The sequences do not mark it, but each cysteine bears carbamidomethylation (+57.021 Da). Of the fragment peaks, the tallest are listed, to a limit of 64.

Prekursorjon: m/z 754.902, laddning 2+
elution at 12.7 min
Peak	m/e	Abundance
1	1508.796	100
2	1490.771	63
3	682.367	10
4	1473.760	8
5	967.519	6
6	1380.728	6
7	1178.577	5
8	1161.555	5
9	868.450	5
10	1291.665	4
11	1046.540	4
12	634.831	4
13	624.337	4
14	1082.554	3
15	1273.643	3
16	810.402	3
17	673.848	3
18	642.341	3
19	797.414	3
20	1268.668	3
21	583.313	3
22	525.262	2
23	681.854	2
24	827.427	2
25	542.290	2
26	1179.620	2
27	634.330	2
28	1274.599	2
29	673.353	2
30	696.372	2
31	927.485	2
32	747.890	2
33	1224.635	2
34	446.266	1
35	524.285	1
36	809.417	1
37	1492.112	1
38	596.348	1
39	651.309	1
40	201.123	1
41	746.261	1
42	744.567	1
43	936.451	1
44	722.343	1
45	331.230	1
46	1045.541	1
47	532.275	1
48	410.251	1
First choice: QLGKDVADVHDIAK 99%
Modified residues: none | Backbone bonds with an ion: 12 of 13 | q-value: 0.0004 | Precursor neutral mass: 1507.789 Da | Order not fixed by the main ion series: G3-K4
Ion assignments: 201.123 -> y(2)-NH3, 331.230 -> y(3), 446.266 -> y(4), 524.285 -> b(5)-H2O, 525.262 -> b(5)-NH3, 532.275 -> b(10)^2+, 542.290 -> b(5), 583.313 -> y(5), 624.337 -> b(6)-NH3, 634.330 -> y(12)^2+, 673.353 -> b(13)-NH3^2+, 681.854 -> b(13)^2+, 682.367 -> y(13)-NH3^2+, 797.414 -> y(7), 809.417 -> b(8)-H2O, 810.402 -> b(8)-NH3, 827.427 -> b(8), 868.450 -> y(8), 967.519 -> y(9), 1045.541 -> b(10)-H2O, 1046.540 -> b(10)-NH3, 1082.554 -> y(10), 1161.555 -> b(11)-NH3, 1178.577 -> b(11), 1273.643 -> b(12)-H2O, 1291.665 -> b(12), 1380.728 -> y(13), 1508.796 -> p

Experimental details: The sample was digested using trypsin. Spectra were acquired on timsTOF Pro.